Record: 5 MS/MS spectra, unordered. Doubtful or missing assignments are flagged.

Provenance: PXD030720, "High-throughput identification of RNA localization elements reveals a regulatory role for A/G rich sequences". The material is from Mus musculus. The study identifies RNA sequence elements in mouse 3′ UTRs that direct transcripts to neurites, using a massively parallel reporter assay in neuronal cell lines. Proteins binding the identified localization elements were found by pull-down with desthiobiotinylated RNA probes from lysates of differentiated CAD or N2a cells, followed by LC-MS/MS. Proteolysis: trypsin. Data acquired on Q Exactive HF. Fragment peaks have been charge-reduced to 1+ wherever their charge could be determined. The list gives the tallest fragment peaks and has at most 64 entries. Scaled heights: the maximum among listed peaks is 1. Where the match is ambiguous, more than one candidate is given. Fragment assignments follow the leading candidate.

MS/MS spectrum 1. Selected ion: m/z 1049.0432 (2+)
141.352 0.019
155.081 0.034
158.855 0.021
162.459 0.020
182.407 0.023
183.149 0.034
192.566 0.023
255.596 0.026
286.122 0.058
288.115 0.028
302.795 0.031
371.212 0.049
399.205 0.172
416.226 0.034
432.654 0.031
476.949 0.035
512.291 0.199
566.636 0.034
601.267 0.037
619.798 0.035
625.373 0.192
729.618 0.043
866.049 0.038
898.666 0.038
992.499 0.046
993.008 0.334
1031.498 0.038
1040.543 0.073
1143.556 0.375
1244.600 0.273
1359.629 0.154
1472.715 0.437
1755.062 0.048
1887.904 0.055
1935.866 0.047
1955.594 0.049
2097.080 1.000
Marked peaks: 2097.080 precursor, 1472.715 y13, 1143.556 y10, 1244.600 y11, 512.291 b5, 625.373 b6, 399.205 b4, 1359.629 y12, 286.122 int. PGM, 371.212 a4, 992.499 y18++, 155.081 int. PG, 183.149 a2
Best hit: IPGMLIIDTPGHESFSNLR
Confidence: fairly confident, 90%
Calculated mass: 2096.0725 Da
Protein's organism: Mus musculus
Order not shown by the fragments: P2-M4, P10-R19

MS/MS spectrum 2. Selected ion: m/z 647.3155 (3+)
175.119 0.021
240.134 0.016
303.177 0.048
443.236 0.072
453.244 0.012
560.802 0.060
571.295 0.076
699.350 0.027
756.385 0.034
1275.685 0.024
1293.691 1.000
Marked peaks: 571.295 y7, 443.236 y5, 699.350 y9, 175.119 y1, 240.134 b3-H2O, 453.244 b6-H2O
Best hit: GTVAAAASGAAGGGGGGAGAGAPGGGR
Confidence: tentative, 60%

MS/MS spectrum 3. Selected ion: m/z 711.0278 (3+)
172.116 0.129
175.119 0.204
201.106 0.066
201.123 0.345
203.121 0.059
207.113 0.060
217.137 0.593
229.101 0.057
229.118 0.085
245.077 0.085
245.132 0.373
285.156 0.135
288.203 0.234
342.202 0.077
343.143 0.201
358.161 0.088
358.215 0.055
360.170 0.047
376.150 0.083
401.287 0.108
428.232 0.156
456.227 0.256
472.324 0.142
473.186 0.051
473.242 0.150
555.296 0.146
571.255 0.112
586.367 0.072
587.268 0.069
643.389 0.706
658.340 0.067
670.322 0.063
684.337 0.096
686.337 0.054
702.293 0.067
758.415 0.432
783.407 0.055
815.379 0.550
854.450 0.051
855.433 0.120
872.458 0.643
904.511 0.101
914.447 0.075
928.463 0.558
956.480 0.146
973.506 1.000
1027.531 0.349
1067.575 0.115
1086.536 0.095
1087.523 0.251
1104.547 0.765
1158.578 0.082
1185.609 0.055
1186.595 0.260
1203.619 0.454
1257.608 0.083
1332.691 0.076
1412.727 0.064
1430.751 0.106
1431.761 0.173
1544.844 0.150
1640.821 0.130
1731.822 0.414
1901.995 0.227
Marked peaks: 973.506 y9, 1104.547 y10, 643.389 y6, 872.458 y8, 217.137 a2, 928.463 b9, 815.379 b8, 1203.619 y11, 758.415 y7, 245.132 b2, 1027.531 b10, 201.123 int. LD-CO, 1186.595 y11-NH3, 456.227 int. PMGGI, 1087.523 y10-NH3, 288.203 y2, 175.119 y1, 343.143 int. PMGG, 1431.761 y14 isotope, 473.242 b4, 555.296 int. PMGGIV, 956.480 y9-NH3, 472.324 y4, 1640.821 y16-H2O, 855.433 y8-NH3, 401.287 y3, 1430.751 y14, 1086.536 y10-H2O, 229.118 int. LD, 1158.578 b11, 342.202 int. LLD, 586.367 y5, 201.106 int. PM-CO, 1412.727 y14-H2O, 229.101 int. PM, 358.215 b3, 1185.609 y11-H2O, 854.450 y8-H2O
Best hit: MLLDPMGGIVMTNDGNAILR
Confidence: confident, 99%
Calculated mass: 2130.0636 Da
Protein's organism: Mus musculus
Order not shown by the fragments: M1-L2, P5-M6

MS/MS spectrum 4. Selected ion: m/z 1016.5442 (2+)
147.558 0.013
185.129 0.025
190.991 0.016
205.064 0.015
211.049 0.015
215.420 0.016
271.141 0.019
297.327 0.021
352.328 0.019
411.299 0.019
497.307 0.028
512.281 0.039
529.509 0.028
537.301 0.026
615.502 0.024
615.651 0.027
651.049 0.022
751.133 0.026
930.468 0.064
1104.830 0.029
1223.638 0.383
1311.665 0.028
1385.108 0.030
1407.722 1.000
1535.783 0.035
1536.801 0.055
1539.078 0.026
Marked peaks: 1407.722 y15, 1223.638 y13, 930.468 y10, 1535.783 y17, 497.307 b5, 537.301 b6-NH3, 185.129 b2, 271.141 int. AAQ
Best hit: LAAQLGAPSPPVPDSAVASAGR
Confidence: tentative, 60%

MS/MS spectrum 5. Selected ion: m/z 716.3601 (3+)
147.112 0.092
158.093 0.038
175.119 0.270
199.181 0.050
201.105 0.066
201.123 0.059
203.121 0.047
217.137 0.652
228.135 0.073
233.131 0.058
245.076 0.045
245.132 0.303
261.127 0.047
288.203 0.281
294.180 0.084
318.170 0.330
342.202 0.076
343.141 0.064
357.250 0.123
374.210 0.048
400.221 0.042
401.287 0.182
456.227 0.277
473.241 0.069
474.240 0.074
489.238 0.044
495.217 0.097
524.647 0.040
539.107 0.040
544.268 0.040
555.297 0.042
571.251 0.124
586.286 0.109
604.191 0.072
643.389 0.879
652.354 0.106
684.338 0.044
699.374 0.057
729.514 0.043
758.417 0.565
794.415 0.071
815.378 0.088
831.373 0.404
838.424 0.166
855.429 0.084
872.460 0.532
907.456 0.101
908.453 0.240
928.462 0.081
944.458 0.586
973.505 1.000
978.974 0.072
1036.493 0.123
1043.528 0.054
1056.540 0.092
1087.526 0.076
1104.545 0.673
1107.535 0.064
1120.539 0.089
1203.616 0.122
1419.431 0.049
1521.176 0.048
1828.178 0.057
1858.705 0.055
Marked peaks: 973.505 y9, 643.389 y6, 1104.545 y10, 944.458 b9, 758.417 y7, 872.460 y8, 831.373 b8, 288.203 y2, 456.227 int. PMGGI, 175.119 y1, 401.287 y3, 1203.616 y11, 586.286 b5, 855.429 y8-NH3, 1087.526 y10-NH3, 342.202 int. LLD, 228.135 int. GGI, 343.141 int. PMGG, 233.131 a2, 1043.528 b10, 374.210 b3, 261.127 b2, 489.238 b4, 555.297 int. PMGGIV, 544.268 y10-NH3++, 158.093 y1-NH3
Best hit: M[+15.9949]LLDPMGGIVMTNDGNAILR
Confidence: fairly confident, 90%
Alternatives: MLLDPM[+15.9949]GGIVMTNDGNAILR (doubtful, 10%)
Calculated mass: 2146.0585 Da
Protein's organism: Mus musculus
Order not shown by the fragments: M1-L2, M6-G8, G15-A17